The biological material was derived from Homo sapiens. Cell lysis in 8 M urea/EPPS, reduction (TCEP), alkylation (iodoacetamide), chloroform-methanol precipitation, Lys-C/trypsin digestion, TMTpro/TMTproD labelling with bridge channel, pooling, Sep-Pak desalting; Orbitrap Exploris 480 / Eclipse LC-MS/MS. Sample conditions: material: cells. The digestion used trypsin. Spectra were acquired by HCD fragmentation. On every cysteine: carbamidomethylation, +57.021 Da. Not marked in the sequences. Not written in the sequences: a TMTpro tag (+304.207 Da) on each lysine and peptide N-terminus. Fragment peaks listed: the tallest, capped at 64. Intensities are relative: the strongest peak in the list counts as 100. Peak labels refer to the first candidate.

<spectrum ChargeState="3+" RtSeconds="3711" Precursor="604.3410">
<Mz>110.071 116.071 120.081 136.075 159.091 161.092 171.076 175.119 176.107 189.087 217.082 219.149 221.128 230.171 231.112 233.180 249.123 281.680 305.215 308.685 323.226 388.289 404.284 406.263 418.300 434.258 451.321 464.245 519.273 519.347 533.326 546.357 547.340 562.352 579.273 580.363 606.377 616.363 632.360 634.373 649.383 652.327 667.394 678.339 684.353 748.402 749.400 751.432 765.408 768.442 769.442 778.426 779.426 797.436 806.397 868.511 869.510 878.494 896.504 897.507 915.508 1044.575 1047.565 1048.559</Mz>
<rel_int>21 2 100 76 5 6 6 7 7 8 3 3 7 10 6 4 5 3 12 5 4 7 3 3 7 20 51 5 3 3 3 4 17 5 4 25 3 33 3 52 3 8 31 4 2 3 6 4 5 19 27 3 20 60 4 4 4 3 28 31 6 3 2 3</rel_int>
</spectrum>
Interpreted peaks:
| m/z | ion |
|---|---|
| 120.08 | imm(F) |
| 136.08 | imm(Y) |
| 797.44 | b4 |
| 634.37 | b3 |
| 451.32 | y1 |
| 616.36 | b3-H2O |
| 897.51 | y5-H2O |
| 667.39 | y3 |
| 896.50 | b5 |
| 769.44 | a4 |
| 580.36 | y2 |
| 434.26 | b1 |
| 779.43 | b4-H2O |
| 768.44 | y4 |
| 547.34 | b2 |
| 305.22 | whole tag |
| 189.09 | internal TS |
| 221.13 | internal FT-CO |
| 171.08 | internal TS-H2O |
| 915.51 | y5 |
| 161.09 | internal TS-CO |
| 231.11 | internal FT-H2O |
| 249.12 | internal FT |
| 562.35 | y2-H2O |
| 869.51 | a5+i |
| 868.51 | a5 |
| 519.35 | a2 |
| 649.38 | y3-H2O |
| 606.38 | a3 |
| 281.68 | y2-H2O^2 |
| 406.26 | a1 |
| 217.08 | internal SE |
| 878.49 | b5-H2O |
Peptide call: EISYVFTSEK (0.99)
Chemical formula: C71[13C]14H133N13[15N]4O25 | Theoretical neutral mass: 1810.0010 Da | Precursor mass error: +0.1 ppm | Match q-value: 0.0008 | Protein match: E3 ubiquitin-protein ligase SHPRH (SHPRH, Q149N8) | Location: 1486-1495 | Species: Homo sapiens | Order taken from the database: none